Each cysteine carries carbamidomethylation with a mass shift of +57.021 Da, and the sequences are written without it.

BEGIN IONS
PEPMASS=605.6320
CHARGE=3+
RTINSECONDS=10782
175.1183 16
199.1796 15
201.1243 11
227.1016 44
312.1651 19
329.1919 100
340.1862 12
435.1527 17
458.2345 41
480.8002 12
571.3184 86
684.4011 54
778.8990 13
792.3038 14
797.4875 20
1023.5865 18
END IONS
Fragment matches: y1 +R 175.1183; y3 +PG 329.1919; y4 +E 458.2345; y5 +L 571.3184; y6 +I 684.4011; y7 +I 797.4875; y9 +PE 1023.5865; b7 792.3038; y3-NH3 312.1651; PE internal 227.1016; LPE internal 340.1862; DFGD internal 435.1527
Peptide call: EDFGDDLPEIILEPGR, probability 90%
Monoisotopic mass: 1813.8734 Da | Mass error: +0.4 ppm | Cleavages seen: 7 of 15 | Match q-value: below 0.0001 | Taxon: Pseudomonas aeruginosa | Neutral mass: 1813.874 Da

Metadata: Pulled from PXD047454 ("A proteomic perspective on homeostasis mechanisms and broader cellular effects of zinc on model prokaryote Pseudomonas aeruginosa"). Sample: Pseudomonas aeruginosa PAO1. Conditions of this sample: material: cells; medium: M9 minimal medium; time: 16 h (mid-log phase). Proteins were digested with trypsin. The instrument was Q Exactive.